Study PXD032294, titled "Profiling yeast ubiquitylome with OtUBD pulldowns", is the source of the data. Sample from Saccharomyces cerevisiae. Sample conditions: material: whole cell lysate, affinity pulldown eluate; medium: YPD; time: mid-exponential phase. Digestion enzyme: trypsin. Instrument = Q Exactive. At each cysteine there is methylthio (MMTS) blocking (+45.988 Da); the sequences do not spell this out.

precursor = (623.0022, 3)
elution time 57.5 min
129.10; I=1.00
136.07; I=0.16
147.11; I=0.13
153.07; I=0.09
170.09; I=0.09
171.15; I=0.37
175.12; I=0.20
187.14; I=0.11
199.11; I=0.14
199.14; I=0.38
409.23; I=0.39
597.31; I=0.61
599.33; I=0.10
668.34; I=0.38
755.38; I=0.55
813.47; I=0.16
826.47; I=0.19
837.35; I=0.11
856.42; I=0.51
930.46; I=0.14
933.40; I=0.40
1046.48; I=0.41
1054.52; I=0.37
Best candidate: LKEEVLTPTTSASTPHR (very strong)
Modified residues: none
Elemental formula: C80H135N23O28
Calculated monoisotopic mass: 1865.9847 Da
Precursor mass error: +0.0 ppm
Intensity explained: 49%
Source protein: Low affinity vacuolar monovalent cation/H(+) antiporter (VNX1, P42839)
Organism: Saccharomyces cerevisiae
Measured neutral mass: 1865.985 Da
Order not shown by the fragments: L1-V5, L6-T7, P8-T9, S13-T14, P15-H16
Annotated peaks:
129.10; I=1.00 [?]
136.07; I=0.16 [?]
147.11; I=0.13 [?]
153.07; I=0.09 [?]
170.09; I=0.09 [?]
171.15; I=0.37 [?]
175.12; I=0.20 [y1]
187.14; I=0.11 [?]
199.11; I=0.14 [TP internal]
199.14; I=0.38 [?]
409.23; I=0.39 [y3]
597.31; I=0.61 [y5]
599.33; I=0.10 [b5]
668.34; I=0.38 [y6]
755.38; I=0.55 [y7]
813.47; I=0.16 [b7]
826.47; I=0.19 [?]
837.35; I=0.11 [?]
856.42; I=0.51 [y8]
930.46; I=0.14 [?]
933.40; I=0.40 [?]
1046.48; I=0.41 [?]
1054.52; I=0.37 [y10]